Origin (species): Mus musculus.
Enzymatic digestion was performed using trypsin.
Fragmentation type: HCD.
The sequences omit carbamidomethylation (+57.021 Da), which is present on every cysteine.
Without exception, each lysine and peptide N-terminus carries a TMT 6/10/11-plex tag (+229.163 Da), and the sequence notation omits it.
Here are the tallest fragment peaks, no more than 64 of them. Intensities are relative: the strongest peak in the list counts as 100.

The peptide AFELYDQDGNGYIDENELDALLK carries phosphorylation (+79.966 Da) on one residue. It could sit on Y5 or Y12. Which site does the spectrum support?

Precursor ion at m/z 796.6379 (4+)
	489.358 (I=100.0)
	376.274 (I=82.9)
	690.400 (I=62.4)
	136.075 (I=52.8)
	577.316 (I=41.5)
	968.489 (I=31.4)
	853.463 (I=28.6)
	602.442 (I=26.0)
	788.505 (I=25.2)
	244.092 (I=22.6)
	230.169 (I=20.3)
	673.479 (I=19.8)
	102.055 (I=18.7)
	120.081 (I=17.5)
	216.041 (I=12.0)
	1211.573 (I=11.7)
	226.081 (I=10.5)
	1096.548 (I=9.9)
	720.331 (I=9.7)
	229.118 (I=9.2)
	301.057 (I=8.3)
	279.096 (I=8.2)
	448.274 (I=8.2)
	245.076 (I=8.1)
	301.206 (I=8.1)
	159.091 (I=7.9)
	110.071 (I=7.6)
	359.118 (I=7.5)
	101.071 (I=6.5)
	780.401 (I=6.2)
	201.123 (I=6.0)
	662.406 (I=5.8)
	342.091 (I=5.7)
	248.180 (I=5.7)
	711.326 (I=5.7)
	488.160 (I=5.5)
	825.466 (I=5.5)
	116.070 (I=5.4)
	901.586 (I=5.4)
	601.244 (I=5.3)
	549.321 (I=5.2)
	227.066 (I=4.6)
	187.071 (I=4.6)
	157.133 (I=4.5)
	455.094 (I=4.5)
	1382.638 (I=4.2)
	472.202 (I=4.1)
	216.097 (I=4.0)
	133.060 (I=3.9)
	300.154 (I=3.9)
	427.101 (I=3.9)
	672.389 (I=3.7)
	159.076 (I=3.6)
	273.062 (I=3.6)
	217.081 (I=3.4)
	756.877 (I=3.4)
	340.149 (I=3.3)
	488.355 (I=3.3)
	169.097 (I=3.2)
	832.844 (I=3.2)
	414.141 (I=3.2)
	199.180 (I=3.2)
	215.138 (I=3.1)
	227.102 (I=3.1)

The evidence from b5+ at 853.463, b6+ at 968.489 and b8+ at 1211.573 fits Y12 and not Y5. The position is Y12, as in AFELYDQDGNGY[Phospho]IDENELDALLK.

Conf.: 0.90
Peak identities:
- imm. Q, 101.071
- imm. E, 102.055
- imm. F, 120.081
- imm. Y, 136.075
- int DA-CO, 159.076
- int DA, 187.071
- int ID-CO, 201.123
- imm. Y(ph), 216.041
- int DQ-CO, 216.097
- int DE-CO, 217.081
- int DE-H2O, 227.066
- int ID, 229.118
- tag ion, 230.169
- int DQ, 244.092
- int DE, 245.076
- int GY[Phospho]-CO, 273.062
- int YD, 279.096
- int LDA, 300.154
- int GY[Phospho], 301.057
- b1+, 301.206
- int DQD, 359.118
- y1+, 376.274
- int GY[Phospho]I, 414.141
- b2+, 448.274
- int IDEN, 472.202
- int DENE, 488.160
- y2+, 489.358
- a3+, 549.321
- b3+, 577.316
- y3+, 602.442
- a4+, 662.406
- b4-H2O+, 672.389
- y4+, 673.479
- b4+, 690.400
- y5+, 788.505
- a5+, 825.466
- b5+, 853.463
- y6+, 901.586
- b6+, 968.489
- b7+, 1096.548
- b8+, 1211.573
- b10+, 1382.638